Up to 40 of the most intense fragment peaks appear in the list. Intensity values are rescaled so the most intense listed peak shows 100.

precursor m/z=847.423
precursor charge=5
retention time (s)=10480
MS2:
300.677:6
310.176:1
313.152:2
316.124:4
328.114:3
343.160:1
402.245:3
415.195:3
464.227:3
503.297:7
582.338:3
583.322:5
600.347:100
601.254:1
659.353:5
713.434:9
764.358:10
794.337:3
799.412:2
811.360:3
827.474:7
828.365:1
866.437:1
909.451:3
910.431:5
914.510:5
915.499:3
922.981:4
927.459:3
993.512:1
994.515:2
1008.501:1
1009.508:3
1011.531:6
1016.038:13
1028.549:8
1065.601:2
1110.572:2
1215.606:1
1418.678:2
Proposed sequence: QVKDNENVVNEYSSELEKHQLYIDETVNSNIPTNLR at M+1, probability 0.55
Peak annotations: 300.677 [y5 2+]; 313.152 [int PTN]; 316.124 [int NSN]; 343.160 [int ENV]; 402.245 [y3]; 415.195 [int VNSN]; 464.227 [b8 2+]; 503.297 [y4]; 582.338 [y5-H2O]; 583.322 [y5-NH3]; 600.347 [y5]; 713.434 [y6]; 811.360 [b7-NH3]; 827.474 [y7]; 866.437 [y15-NH3 2+]; 909.451 [b8-H2O]; 910.431 [b8-NH3]; 914.510 [y8]; 922.981 [y16-NH3 2+]; 927.459 [b8]; 1008.501 [b9-H2O]; 1009.508 [b9-NH3]; 1011.531 [y9-NH3]; 1028.549 [y9]; 1110.572 [y10-NH3]

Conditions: The sample was prepared from Homo sapiens. Experimental condition: material: colon mucosa biopsy; clinical group: rheumatoid arthritis, gastrointestinal healthy; method: label-free LC-MS/MS, Q Exactive Plus, positive DDA. The digest was prepared with trypsin. How were the ions fragmented? By HCD.